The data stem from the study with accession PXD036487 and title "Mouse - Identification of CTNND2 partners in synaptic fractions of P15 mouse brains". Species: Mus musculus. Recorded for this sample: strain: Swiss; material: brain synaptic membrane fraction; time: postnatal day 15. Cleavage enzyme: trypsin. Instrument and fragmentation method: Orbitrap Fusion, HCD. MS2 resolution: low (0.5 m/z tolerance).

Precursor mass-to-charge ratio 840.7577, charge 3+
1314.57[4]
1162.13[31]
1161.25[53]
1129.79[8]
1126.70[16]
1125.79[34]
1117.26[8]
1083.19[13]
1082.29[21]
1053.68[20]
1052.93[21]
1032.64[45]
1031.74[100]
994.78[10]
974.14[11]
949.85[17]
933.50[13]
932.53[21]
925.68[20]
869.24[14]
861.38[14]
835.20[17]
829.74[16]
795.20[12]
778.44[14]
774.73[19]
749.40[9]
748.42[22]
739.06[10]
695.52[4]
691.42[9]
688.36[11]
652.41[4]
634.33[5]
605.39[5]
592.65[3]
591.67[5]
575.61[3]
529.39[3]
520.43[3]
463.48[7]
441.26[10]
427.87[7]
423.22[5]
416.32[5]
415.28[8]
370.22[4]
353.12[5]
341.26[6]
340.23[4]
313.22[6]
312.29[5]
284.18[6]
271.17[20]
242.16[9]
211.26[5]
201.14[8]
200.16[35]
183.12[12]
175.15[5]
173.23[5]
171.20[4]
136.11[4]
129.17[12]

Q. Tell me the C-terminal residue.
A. The residue is arginine (R).

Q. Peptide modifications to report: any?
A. No.

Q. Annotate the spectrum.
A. {"136.11": "b3++", "175.15": "y1", "183.12": "b2-NH3", "200.16": "b2", "271.17": "b3", "340.23": "b4-H2O", "341.26": "b4-NH3", "441.26": "b5-H2O", "634.33": "y6", "688.36": "y20+++", "691.42": "y7", "748.42": "y8", "749.40": "y8 isotope", "774.73": "y23+++", "795.20": "b15++", "861.38": "y9", "869.24": "y17++", "925.68": "y18++", "932.53": "y10", "933.50": "y10 isotope", "974.14": "y19-H2O++", "1031.74": "y20++", "1082.29": "y21++", "1125.79": "y22++", "1161.25": "y23++"}

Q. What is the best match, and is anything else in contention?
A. {"AQASTPDLGHSSWHLALGGGTVTTR": 0.99}

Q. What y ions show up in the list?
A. y1, y6, y7, y8, y9, y10, y17, y18, y20, y21, y22 and y23.

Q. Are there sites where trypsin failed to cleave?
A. No site was missed.

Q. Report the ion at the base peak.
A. That peak, m/z 1031.74, is y20++: the last 20 residues (PDLGHSSWHLALGGGTVTTR), charge 2+.

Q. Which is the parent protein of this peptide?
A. G patch domain-containing protein 1 (Gpatch1, Q9DBM1), residues 475 to 499.